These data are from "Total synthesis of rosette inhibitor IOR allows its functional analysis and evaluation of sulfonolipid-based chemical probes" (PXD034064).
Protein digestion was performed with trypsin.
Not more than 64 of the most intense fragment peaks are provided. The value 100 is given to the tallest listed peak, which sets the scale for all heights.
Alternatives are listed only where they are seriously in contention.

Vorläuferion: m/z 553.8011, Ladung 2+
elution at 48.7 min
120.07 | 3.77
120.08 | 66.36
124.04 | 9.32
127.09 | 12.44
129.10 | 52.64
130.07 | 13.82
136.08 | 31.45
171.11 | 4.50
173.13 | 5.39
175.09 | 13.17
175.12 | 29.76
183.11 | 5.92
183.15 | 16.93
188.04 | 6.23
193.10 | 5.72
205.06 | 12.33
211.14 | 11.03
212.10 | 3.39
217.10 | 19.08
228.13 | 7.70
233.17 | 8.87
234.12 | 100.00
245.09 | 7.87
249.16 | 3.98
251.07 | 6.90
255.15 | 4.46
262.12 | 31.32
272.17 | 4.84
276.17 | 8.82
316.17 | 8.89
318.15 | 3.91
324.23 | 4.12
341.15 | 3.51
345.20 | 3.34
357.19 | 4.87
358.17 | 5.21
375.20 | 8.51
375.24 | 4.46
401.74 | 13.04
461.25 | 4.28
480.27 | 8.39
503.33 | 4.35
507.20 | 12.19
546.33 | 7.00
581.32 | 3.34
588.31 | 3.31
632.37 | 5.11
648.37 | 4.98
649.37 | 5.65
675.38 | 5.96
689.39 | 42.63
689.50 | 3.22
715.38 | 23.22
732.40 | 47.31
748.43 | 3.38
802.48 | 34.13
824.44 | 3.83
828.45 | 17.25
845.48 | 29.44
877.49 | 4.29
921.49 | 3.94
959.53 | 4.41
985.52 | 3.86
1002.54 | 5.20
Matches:
  NFLGEK(carb)VTR | 85%
Modifications: carbamylation on K6
Calculated mass: 1105.5880 Da
Share of listed intensity explained: 46%
Cleavages seen: 6 of 8
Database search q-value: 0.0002
Organism: Salpingoeca rosetta
Precursor neutral mass: 1105.588 Da
Marked peaks: 175.12 y1 | 276.17 y2 | 546.33 y4 | 675.38 y5 | 732.40 y6 | 845.48 y7 | 262.12 b2 | 375.20 b3 | 715.38 y6-NH3 | 828.45 y7-NH3 | 245.09 b2-NH3 | 357.19 b3-H2O | 358.17 b3-NH3 | 234.12 a2 | 171.11 int LG | 120.08 Imm-F